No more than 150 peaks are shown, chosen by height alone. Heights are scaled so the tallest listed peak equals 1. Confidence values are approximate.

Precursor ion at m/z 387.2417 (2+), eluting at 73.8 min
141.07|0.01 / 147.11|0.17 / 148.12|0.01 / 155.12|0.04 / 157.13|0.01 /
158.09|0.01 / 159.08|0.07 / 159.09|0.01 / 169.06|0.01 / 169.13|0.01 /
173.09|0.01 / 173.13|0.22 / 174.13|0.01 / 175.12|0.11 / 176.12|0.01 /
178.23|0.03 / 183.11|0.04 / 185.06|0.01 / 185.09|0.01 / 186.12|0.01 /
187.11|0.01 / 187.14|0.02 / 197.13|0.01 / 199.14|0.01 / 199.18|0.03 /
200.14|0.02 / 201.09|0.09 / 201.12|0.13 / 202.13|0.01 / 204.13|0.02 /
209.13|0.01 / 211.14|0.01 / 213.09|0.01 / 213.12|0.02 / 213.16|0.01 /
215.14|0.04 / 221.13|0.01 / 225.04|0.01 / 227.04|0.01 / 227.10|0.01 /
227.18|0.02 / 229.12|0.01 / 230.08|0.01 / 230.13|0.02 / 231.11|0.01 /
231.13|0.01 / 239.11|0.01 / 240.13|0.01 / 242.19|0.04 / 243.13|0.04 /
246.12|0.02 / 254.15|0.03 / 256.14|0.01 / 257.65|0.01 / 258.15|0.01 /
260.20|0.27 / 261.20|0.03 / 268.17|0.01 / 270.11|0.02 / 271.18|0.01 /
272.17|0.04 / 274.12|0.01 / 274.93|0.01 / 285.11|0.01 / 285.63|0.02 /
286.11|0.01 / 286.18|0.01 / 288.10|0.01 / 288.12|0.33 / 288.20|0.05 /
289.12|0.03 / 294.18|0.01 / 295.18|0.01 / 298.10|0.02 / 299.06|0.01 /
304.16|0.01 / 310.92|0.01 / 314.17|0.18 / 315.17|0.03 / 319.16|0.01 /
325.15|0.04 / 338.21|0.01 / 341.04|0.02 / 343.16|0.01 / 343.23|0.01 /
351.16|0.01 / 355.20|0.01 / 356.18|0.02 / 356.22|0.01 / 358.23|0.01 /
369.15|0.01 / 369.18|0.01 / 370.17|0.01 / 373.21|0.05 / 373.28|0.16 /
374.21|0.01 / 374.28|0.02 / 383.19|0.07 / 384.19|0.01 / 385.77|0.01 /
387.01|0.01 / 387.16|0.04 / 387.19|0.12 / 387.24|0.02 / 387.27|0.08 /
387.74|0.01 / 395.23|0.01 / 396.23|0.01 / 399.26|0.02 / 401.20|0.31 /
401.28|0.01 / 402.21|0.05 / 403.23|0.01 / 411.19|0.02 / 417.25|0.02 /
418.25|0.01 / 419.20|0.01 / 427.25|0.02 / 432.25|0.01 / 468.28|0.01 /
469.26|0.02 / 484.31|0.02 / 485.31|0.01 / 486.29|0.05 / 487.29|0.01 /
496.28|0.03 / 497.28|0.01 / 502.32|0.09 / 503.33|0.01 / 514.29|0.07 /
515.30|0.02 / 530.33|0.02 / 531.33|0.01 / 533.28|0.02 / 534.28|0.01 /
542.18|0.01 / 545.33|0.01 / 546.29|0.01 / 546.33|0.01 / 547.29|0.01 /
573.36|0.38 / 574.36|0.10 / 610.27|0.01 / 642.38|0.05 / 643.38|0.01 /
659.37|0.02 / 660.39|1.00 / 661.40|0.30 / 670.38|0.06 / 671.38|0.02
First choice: LSAELLK
Estimated probability: 98%
Modifications: none | Calculated monoisotopic mass: 772.4695 Da | Share of listed intensity explained: 74% | Bond coverage: 6 of 6
Fragment ions:
y6: 660.39
y5: 573.36
internal SAE: 288.12
b4: 401.20
y6 isotope: 661.40
y2: 260.20
a2: 173.13
internal AEL: 314.17
y1: 147.11
y3: 373.28
b2: 201.12
y5 isotope: 574.36
y4: 502.32
internal AE: 201.09
b5: 514.29
internal SA: 159.08
b4-H2O: 383.19
a4: 373.21
a5: 486.29
b4 isotope: 402.21
y6-H2O: 642.38
internal EL: 243.13
b2-H2O: 183.11
y2-H2O: 242.19
internal EL-CO: 215.14
internal LL-CO: 199.18
internal AEL isotope: 315.17
b5-H2O: 496.28
y2 isotope: 261.20
b3-H2O: 254.15
internal SAE isotope: 289.12
internal LL: 227.18
internal AELL: 427.25
y3 isotope: 374.28
y4-H2O: 484.31
internal SAE-H2O: 270.11
internal AE-CO: 173.09
a2 isotope: 174.13
y4 isotope: 503.33
y1 isotope: 148.12
b2 isotope: 202.13
y6-H2O isotope: 643.38
internal ELL: 356.22
internal SA-H2O: 141.07
b4-H2O isotope: 384.19
a4 isotope: 374.21
b5-H2O isotope: 497.28
a5 isotope: 487.29
internal ELL-H2O: 338.21
y4-H2O isotope: 485.31

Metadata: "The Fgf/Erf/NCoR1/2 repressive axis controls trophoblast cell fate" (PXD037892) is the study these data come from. The sample was taken from Mus musculus. The sample: strain: TSGFP trophoblast stem cell line; material: trophoblast stem cells; genotype: Tbl1x-3xFlag overexpression; treatment: PD0325901; dose: 3 µM; extract: anti-FLAG co-immunoprecipitation of nuclear extract, on-bead digest; method: Orbitrap Fusion Lumos. Digestion was done with trypsin. Precursor fragmentation: HCD.